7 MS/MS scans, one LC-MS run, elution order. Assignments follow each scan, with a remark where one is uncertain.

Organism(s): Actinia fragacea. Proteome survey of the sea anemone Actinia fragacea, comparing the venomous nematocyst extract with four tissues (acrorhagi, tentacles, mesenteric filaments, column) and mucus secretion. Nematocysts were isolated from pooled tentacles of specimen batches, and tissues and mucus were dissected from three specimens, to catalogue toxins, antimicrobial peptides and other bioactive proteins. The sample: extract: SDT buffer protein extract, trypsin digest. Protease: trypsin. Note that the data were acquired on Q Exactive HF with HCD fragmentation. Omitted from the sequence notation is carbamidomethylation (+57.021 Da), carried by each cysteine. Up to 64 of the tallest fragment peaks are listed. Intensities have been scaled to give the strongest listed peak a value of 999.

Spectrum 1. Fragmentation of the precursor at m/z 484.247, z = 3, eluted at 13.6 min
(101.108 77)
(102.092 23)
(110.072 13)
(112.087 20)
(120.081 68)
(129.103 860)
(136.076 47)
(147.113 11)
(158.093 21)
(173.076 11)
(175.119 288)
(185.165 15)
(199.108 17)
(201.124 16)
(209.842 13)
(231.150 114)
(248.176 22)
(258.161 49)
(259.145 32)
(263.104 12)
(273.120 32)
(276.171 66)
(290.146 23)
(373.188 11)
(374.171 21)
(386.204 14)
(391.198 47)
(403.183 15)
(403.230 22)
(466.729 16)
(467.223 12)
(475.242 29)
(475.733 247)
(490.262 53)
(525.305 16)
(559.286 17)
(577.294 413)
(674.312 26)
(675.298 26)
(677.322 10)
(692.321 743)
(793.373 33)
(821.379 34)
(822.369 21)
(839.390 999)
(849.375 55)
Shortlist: unassigned

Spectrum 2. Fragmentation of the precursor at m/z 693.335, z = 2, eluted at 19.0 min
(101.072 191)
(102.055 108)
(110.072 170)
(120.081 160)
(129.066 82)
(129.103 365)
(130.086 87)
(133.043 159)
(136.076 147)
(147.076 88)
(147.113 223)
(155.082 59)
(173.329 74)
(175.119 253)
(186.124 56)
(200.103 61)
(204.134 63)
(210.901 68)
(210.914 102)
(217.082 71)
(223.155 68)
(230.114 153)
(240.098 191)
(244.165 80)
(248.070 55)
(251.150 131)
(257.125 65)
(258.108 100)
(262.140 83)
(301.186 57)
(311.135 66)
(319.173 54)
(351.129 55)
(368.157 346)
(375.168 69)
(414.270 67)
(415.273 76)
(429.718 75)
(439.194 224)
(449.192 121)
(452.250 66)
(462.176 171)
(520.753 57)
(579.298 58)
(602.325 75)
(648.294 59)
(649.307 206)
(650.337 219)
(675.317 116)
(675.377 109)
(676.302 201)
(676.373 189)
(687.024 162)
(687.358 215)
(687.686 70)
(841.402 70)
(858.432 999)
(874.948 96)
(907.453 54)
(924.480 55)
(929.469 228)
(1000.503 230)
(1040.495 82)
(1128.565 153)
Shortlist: {"EQQAAPLAEEGSR": "highly likely"}
Elemental formula: C56H92N18O23
Theoretical neutral mass: 1384.6583 Da
Stretches of unproven order: E1-Q2, P6-L7, A8-E10, G11-S12
Fragment annotation:
- 175.119: y(1)
- 319.173: y(3)
- 648.294: y(6)
- 858.432: y(8)
- 429.718: y(8)^2
- 929.469: y(9)
- 1000.503: y(10)
- 1128.565: y(11)
- 258.108: b(2)
- 841.402: y(8)-NH3
- 240.098: b(2)-H2O
- 368.157: b(3)-H2O
- 439.194: b(4)-H2O
- 102.055: a(1)
- 230.114: a(2)
- 101.072: immonium Q

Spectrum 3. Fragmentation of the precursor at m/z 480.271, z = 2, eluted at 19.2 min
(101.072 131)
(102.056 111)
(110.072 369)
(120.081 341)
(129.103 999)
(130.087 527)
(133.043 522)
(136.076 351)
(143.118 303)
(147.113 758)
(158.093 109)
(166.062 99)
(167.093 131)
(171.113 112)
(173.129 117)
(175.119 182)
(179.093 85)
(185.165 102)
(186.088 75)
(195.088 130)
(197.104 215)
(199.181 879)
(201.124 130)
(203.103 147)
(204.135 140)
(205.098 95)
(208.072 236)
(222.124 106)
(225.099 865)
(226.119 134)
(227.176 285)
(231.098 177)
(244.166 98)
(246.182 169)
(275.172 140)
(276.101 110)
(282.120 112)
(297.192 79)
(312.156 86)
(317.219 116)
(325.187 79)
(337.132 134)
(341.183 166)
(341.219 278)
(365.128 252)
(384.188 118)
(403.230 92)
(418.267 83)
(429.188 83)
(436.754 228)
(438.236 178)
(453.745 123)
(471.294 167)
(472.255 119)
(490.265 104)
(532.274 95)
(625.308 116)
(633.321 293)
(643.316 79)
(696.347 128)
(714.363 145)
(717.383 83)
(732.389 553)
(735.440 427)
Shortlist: no peptide assigned

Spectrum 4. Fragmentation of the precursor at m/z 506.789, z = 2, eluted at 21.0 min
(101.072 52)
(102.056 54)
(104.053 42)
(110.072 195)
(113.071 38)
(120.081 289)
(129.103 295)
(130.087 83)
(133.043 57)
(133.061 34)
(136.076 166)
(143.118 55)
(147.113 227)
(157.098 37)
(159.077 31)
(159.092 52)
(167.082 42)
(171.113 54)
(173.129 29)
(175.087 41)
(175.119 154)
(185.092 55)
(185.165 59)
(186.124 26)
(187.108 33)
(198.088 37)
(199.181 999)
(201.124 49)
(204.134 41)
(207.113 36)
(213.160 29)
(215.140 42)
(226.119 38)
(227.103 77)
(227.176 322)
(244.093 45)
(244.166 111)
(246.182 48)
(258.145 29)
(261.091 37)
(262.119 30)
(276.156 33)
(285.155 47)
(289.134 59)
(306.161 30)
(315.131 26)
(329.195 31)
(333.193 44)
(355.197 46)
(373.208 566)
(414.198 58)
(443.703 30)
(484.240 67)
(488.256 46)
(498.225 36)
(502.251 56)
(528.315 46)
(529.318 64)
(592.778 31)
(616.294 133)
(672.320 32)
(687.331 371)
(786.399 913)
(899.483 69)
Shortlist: {"LLVDYVYK": "about even"}
Fragment annotation:
- 147.113: y(1)
- 687.331: y(5)
- 786.399: y(6)
- 899.483: y(7)
- 227.176: b(2)
- 129.103: y(1)-H2O
- 130.087: y(1)-NH3
- 199.181: a(2)
- 185.165: int. LV-CO
- 213.160: int. LV
- 136.076: immonium Y

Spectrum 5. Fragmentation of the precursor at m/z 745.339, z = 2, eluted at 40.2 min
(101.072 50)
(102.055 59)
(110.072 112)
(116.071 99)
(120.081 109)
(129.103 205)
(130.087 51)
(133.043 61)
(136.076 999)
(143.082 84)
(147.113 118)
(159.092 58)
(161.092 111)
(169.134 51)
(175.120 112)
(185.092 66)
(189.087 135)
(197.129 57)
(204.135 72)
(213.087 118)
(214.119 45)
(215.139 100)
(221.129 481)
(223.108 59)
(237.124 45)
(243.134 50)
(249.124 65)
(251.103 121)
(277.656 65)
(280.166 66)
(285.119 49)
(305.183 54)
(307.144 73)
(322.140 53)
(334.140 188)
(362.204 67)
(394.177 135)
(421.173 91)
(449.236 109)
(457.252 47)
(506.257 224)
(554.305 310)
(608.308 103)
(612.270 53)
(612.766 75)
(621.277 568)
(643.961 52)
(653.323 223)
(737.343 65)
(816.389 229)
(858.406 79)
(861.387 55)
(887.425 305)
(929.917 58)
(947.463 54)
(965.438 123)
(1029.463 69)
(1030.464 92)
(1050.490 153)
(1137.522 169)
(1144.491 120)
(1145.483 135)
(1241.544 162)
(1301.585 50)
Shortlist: not identified

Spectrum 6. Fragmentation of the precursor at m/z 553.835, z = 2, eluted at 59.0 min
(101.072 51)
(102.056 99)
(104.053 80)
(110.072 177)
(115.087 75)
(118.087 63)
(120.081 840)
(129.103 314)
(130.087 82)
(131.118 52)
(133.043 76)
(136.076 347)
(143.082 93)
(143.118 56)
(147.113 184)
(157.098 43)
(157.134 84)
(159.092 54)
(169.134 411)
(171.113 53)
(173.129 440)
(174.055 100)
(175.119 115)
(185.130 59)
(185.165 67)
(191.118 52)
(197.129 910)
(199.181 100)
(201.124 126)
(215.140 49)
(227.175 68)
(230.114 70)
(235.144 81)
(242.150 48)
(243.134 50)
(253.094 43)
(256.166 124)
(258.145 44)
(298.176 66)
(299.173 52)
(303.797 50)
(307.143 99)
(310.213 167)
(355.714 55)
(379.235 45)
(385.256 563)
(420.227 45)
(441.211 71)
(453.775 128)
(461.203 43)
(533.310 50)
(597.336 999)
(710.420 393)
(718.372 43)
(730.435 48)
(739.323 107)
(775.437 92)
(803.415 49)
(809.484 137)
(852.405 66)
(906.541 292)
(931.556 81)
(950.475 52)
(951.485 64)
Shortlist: {"SLPVIPDPLR": "highly likely"}
Elemental formula: C51H87N13O14
Theoretical neutral mass: 1105.6495 Da
Stretches of unproven order: S1-L2, P6-D7, P8-L9
Fragment annotation:
- 175.119: y(1)
- 385.256: y(3)
- 597.336: y(5)
- 299.173: y(5)^2
- 710.420: y(6)
- 355.714: y(6)^2
- 809.484: y(7)
- 906.541: y(8)
- 453.775: y(8)^2
- 201.124: b(2)
- 298.176: b(3)
- 379.235: b(4)-H2O
- 173.129: a(2)
- 310.213: int. LPV

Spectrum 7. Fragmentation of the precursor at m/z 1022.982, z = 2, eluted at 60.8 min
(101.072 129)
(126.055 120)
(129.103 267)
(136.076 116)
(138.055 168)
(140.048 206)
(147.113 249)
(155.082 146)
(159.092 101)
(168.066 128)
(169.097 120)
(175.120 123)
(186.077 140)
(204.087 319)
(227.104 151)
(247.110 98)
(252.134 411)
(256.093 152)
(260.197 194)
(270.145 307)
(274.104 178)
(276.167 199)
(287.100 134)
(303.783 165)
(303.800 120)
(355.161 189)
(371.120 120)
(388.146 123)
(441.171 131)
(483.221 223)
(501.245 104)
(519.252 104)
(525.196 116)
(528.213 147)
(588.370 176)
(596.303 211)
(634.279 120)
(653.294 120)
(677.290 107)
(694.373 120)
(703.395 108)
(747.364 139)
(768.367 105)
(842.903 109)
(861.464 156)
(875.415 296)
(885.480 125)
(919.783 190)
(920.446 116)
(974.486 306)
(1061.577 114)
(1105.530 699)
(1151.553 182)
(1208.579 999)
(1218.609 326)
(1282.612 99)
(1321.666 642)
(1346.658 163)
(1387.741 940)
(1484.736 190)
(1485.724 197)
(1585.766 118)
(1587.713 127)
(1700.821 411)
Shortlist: {"DTGAPEQQIMVQIDQDTR": "almost certain"}
Elemental formula: C83H137N25O33S
Theoretical neutral mass: 2043.9531 Da
Stretches of unproven order: D1-G3, P5-Q7, Q15-D16
Fragment annotation:
- 175.120: y(1)
- 276.167: y(2)
- 519.252: y(4)
- 634.279: y(5)
- 747.364: y(6)
- 875.415: y(7)
- 974.486: y(8)
- 1105.530: y(9)
- 1218.609: y(10)
- 1346.658: y(11)
- 1700.821: y(14)
- 274.104: b(3)
- 501.245: y(4)-H2O
- 1585.766: y(13)-H2O
- 256.093: b(3)-H2O
- 355.161: int. PEQ
- 483.221: int. PEQQ
- 596.303: int. PEQQI
- 101.072: immonium Q